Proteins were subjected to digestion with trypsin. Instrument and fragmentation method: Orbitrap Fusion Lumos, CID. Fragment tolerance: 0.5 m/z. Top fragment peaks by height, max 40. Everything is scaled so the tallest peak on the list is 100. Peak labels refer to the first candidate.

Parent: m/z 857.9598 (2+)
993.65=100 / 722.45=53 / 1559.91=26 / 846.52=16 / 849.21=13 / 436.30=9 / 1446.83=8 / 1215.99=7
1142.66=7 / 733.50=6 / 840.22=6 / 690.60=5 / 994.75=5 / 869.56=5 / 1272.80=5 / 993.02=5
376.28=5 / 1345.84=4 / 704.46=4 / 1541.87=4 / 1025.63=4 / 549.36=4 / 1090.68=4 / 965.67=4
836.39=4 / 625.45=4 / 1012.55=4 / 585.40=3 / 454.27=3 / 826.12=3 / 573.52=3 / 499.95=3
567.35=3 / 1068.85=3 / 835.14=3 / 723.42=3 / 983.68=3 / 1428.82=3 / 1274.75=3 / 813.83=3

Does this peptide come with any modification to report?
Yes. Modification(s): a TMT 6/10/11-plex tag on the N-terminus.

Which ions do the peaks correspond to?
625.45  y6
722.45  y7 +P
869.56  y8 +F
733.50  b4
846.52  b5 +I
993.65  b6 +F
1090.68  b7 +P
1274.75  b9 +PS
1345.84  b10 +A
1446.83  b11 +T
1559.91  b12 +L
704.46  y7-H2O
1428.82  b11-H2O
1541.87  b12-H2O
849.21  prec-H2O²⁺
723.42  y7 isotope
994.75  b6 isotope

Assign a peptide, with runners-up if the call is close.
(tmt)-NFQNIFPPSATLH
Reliability: confident, 99%